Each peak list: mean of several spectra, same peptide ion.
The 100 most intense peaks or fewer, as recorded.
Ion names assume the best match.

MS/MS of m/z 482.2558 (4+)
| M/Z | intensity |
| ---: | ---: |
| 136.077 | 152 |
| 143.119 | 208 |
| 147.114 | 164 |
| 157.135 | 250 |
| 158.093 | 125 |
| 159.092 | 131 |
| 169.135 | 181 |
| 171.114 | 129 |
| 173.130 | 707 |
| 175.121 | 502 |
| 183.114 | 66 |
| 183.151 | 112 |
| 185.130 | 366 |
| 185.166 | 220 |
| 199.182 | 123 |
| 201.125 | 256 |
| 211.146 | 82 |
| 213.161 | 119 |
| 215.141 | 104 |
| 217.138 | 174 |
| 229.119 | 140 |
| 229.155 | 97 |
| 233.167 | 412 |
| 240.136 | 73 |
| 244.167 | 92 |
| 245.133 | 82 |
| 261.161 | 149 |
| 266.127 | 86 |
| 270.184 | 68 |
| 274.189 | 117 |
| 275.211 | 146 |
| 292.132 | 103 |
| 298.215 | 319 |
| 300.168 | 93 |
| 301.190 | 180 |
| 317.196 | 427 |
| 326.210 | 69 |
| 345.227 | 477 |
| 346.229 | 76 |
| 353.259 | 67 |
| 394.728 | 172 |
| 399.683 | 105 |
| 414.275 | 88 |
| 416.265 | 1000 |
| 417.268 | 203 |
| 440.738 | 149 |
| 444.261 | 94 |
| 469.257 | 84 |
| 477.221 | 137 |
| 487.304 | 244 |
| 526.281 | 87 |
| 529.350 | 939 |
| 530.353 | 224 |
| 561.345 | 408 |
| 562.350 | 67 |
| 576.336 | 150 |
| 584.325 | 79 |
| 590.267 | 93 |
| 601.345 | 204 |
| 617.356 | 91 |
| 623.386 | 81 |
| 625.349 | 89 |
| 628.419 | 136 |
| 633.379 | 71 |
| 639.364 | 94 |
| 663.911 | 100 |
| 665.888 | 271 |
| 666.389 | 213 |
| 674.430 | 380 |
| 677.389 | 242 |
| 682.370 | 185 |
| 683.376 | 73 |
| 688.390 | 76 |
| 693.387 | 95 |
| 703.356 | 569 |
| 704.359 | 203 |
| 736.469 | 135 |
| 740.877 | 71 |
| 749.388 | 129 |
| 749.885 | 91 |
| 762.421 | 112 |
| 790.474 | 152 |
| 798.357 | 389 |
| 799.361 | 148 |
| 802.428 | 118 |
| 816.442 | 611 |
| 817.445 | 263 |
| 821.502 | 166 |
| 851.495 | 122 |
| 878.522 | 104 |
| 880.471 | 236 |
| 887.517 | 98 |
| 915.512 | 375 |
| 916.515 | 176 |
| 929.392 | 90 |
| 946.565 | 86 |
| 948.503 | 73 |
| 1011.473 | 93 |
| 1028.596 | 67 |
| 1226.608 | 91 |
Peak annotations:
175.12,y(1) +R
274.19,y(2) +V
345.23,y(3) +A
416.27,y(4) +A
487.30,y(5) +A
601.35,y(6) +N
749.39,y(13)++
185.13,b(2) +LA
298.22,b(3) +L
1226.61,b(10)
158.09,y(1)-NH3
584.33,y(6)-NH3
740.88,y(13)-NH3++
157.14,a(2)
798.36,internal PQRDWD
159.09,imm. W
346.23,y(3) iso1
417.27,y(4) iso1
749.89,y(13)++ iso1
799.36,internal PQRDWD iso1
Ranked matches:
  LALMPQRDWDVNAAAVR (prob. 99%)
PTMs: none
Molecular formula: C84H136N26O24S
Intensity explained: 26%
Source protein: Catalase-peroxidase (katG, P13029)
Protein positions: 492-508
Organism: Escherichia coli

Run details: organism=Escherichia coli. Fragmentation = HCD.